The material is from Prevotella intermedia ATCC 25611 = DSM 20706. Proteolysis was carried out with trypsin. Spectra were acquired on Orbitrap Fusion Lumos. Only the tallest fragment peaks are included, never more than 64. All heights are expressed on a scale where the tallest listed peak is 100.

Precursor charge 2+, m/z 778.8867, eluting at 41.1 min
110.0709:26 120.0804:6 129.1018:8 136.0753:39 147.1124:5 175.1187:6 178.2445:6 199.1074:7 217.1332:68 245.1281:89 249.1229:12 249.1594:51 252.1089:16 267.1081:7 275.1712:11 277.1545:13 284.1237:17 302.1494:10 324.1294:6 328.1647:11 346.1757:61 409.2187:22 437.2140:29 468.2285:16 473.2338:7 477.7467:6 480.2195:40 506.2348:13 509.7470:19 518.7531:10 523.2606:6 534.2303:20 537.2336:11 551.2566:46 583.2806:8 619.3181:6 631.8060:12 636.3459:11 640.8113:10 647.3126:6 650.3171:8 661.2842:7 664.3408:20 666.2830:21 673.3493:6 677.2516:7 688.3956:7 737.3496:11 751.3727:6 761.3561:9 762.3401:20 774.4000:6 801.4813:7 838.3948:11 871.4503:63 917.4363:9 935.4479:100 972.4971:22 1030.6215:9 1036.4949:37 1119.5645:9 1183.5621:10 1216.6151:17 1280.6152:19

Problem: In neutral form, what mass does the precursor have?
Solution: Neutral mass: 1555.759 Da; formula: (m/z − 1.00728) × 2.

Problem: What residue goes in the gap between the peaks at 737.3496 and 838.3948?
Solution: Taking the difference yields 101.0452, in agreement with threonine (T), residue mass 101.0477.

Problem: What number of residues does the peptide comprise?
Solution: Residue count: 14.

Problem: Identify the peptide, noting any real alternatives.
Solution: YIPFTPTSIM(+15.99)DGAK
Certainty: almost certain, 99%
Alternatives: nothing close

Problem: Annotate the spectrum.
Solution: {"935.4479": "y9+", "871.4503": "y9-CH4SO+", "346.1757": "internal-PFT", "249.1594": "a2+", "136.0753": "imm Y", "1036.4949": "y10+", "972.4971": "y10-CH4SO+", "1280.6152": "y12+", "509.7470": "y10-H2O++", "1216.6151": "y12-CH4SO+", "468.2285": "y9++", "277.1545": "b2+", "631.8060": "y12-H2O++", "838.3948": "y8+", "737.3496": "y7+", "537.2336": "y5+", "275.1712": "y3+", "328.1647": "internal-PFT-H2O", "640.8113": "y12++", "1183.5621": "y11+", "518.7531": "y10++", "1119.5645": "y11-CH4SO+", "917.4363": "y9-H2O+", "583.2806": "y11-H2O++", "129.1018": "y1-H2O+", "650.3171": "y6+", "661.2842": "internal-PTSIM(+15.99)D", "473.2338": "y5-CH4SO+", "120.0804": "imm F", "774.4000": "y8-CH4SO+", "673.3493": "y7-CH4SO+", "147.1124": "y1+"}

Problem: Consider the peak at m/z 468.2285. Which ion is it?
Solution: m/z 468.2285 is identified as y9++, representing the last 9 residues (PTSIMDGAK), charge 2+.

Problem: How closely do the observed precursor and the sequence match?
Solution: The m/z calculates to 778.8869, so the error is -0.2 ppm.

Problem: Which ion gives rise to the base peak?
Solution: The m/z 935.4479 peak is y9+, meaning the last 9 residues (PTSIMDGAK), charge 1+.